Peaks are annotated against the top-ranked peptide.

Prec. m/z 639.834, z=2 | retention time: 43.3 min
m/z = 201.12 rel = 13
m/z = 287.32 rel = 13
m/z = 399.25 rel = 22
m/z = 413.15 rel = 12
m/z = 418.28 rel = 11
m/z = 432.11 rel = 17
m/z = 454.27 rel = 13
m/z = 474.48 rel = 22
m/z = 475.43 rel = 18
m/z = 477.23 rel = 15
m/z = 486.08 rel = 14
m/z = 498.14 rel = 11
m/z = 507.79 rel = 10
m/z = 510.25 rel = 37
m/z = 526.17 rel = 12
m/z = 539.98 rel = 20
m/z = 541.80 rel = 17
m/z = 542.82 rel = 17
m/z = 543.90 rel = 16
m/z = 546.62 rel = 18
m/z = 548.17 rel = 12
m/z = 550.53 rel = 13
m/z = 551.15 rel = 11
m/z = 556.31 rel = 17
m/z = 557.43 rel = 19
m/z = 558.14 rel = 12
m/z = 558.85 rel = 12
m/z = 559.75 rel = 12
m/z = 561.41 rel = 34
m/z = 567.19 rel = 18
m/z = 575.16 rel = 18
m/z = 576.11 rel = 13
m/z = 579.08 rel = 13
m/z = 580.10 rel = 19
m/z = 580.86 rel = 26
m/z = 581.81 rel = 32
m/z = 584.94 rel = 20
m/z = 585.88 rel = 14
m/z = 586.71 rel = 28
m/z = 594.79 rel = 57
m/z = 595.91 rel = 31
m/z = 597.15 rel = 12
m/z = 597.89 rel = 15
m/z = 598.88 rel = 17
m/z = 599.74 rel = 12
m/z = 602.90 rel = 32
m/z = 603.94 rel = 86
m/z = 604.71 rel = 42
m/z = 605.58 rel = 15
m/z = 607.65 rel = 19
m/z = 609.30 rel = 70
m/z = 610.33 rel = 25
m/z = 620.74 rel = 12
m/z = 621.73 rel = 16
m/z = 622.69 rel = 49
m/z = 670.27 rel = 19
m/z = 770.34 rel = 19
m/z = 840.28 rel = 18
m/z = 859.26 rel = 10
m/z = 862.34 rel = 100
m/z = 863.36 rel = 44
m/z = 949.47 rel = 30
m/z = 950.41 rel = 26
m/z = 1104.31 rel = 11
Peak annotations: 399.25 = b4-18, 510.25 = y4, 609.30 = y5, 610.33 = y5 M+1, 670.27 = b7, 862.34 = y8, 863.36 = y8 M+1, 949.47 = y9
Leading candidate: TDISPGVVAYTR (confidence 0.99)
PTMs: none; Formula: C56H91N15O19; Theoretical neutral mass: 1277.6616 Da; Share of listed intensity explained: 24%; Bonds covered: 4 of 11; From protein: Protein OrfX2/OrfX3/P47 domain-containing protein (PP_2006, Q88LC9); Residues the ladder does not order: T1-I3, P5-V7, A9-R12

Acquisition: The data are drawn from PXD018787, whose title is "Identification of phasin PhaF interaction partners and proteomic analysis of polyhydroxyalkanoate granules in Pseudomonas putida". Biological source: Pseudomonas putida KT2440. The study identifies proteins interacting with the PHA granule phasin PhaF in Pseudomonas putida KT2440 by His6-PhaF pull-down compared with no-bait controls on Ni-Sepharose. Separately, the PHA granule-associated proteome was determined using granules isolated by glycerol or sucrose gradient methods from cells grown under nitrogen-limited, PHA-accumulating conditions. Sample details: strain: KT2440; material: PHA granules; medium: M63 nitrogen-limited minimal medium with 15 mM sodium octanoate; time: 24 hours; extract: glycerol gradient granule isolation. Digestion was done with trypsin. Instrument: LTQ Orbitrap Velos; fragmentation: CID. Fragments were measured at unit resolution, so match them within 0.5 m/z.